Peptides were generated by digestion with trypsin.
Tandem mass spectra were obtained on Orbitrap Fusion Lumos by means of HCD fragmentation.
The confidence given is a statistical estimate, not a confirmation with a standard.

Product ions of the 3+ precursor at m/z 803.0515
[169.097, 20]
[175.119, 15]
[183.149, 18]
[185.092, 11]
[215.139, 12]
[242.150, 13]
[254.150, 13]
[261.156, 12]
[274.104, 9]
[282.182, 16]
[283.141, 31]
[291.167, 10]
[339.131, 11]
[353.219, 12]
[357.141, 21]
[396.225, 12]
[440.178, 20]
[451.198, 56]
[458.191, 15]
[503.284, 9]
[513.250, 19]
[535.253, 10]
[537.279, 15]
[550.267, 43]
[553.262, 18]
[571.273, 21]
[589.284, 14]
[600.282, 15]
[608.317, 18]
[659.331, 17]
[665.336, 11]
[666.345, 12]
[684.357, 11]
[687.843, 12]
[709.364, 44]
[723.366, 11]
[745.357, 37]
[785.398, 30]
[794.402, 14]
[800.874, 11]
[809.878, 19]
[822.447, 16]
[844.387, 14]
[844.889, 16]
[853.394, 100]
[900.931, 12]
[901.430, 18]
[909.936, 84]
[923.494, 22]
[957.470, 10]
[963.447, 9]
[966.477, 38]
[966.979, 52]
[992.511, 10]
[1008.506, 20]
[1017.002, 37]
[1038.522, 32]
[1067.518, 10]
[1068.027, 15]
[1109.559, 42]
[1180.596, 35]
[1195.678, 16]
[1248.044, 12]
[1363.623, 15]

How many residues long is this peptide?
Length: 23 residues.

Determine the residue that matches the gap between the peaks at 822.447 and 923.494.
The two peaks differ by 101.047; this matches threonine (T), residue mass 101.048.

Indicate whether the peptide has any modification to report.
Yes. What should be reported: deamidation on N2 and deamidation on N10.

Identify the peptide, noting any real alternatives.
GN(deam)TTTLISEN(deam)GHAADTLTATNFR
Certainty: high

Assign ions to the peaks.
{"y1": 175.119, "internal-TL": 215.139, "b3": 274.104, "b4-H2O": 357.141, "b5-H2O": 458.191, "y4": 537.279, "b6-H2O": 571.273, "b6": 589.284, "y5": 608.317, "y12 2+": 659.331, "b7-H2O": 684.357, "y13 2+": 687.843, "y6": 709.364, "y14 2+": 745.357, "y15-H2O 2+": 800.874, "y15 2+": 809.878, "y7": 822.447, "y16-H2O 2+": 844.387, "y16-H2O 2+ M+1": 844.889, "y16 2+": 853.394, "y17-H2O 2+": 900.931, "y17-H2O 2+ M+1": 901.430, "y17 2+": 909.936, "y8": 923.494, "y18-H2O 2+": 957.470, "y18 2+": 966.477, "y18 2+ M+1": 966.979, "y19 2+": 1017.002, "y9": 1038.522, "y20 2+": 1067.518, "y20 2+ M+1": 1068.027, "y10": 1109.559, "y11": 1180.596}

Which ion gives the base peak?
m/z 853.394 is identified as y16 2+, representing the last 16 residues (SENGHAADTLTATNFR), charge 2+.

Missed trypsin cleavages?
No missed sites.

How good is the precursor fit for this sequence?
The calculated value is m/z 803.0506, and the resulting error is +1.1 ppm.